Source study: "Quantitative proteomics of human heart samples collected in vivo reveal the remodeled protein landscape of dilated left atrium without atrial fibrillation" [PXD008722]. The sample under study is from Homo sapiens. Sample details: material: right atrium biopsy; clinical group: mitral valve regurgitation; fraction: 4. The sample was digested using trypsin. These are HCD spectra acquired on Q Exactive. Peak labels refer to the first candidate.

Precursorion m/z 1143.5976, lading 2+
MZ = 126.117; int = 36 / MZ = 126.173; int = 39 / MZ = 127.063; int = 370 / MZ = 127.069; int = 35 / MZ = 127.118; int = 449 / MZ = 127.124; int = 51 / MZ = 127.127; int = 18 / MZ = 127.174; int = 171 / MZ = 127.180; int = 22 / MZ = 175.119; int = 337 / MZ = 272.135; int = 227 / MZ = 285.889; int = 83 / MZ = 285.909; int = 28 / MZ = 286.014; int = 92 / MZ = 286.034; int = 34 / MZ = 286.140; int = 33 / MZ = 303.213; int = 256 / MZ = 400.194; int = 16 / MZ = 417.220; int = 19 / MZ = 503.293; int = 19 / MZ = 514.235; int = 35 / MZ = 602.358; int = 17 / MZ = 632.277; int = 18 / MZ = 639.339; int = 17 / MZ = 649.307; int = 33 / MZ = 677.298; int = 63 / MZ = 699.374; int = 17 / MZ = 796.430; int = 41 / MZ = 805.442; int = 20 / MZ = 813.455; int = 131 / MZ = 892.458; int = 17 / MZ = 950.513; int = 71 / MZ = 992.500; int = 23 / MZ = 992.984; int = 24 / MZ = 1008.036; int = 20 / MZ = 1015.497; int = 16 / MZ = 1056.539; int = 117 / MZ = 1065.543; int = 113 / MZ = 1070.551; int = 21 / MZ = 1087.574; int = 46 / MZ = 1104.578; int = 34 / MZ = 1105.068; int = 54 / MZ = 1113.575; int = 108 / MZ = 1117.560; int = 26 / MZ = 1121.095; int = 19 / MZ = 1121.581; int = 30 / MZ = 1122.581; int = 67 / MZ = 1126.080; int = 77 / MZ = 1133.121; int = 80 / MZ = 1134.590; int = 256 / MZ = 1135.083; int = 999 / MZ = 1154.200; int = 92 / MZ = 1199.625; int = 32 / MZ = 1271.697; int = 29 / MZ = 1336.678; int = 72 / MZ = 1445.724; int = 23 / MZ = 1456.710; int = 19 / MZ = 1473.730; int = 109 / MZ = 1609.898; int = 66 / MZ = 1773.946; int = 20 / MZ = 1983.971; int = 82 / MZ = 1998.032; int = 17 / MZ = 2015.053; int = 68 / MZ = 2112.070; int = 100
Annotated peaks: 175.119 y1 +R, 303.213 y2 +K, 503.293 y4 +AE, 602.358 y5 +V, 813.455 y7 +PN, 950.513 y8 +H, 1087.574 y9 +H, 1271.697 y11 +AI, 1609.898 y15, 805.442 y15²⁺, 2015.053 y18 +QNY, 1008.036 y18²⁺, 1065.543 y19²⁺ +D, 272.135 b2 +RD, 400.194 b3 +Q, 514.235 b4 +N, 677.298 b5 +Y, 1015.497 b9, 1199.625 b11 +AI, 1336.678 b12 +H, 1473.730 b13 +H, 892.458 b16²⁺ +PNV, 1983.971 b18 +AE, 992.500 b18²⁺, 2112.070 b19 +K, 1056.539 b19²⁺, 699.374 y6-NH3, 796.430 y7-NH3, 1070.551 y9-NH3, 1998.032 y18-NH3, 1456.710 b13-NH3, 649.307 a5, 1134.590 precursor-H2O²⁺, 1135.083 precursor-NH3²⁺
Leading candidate: RDQNYPGAIAIHHPNVAEKR (99%)
Error: +1.3 ppm; Explained intensity: 62%; Backbone bonds with an ion: 13 of 19; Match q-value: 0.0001; Protein: Protease 1 (P15636); Taxon: Achromobacter lyticus; Neutral mass: 2285.181 Da; Residues whose order the peaks leave open: P6-I9, A10-I11, P14-N15, A17-E18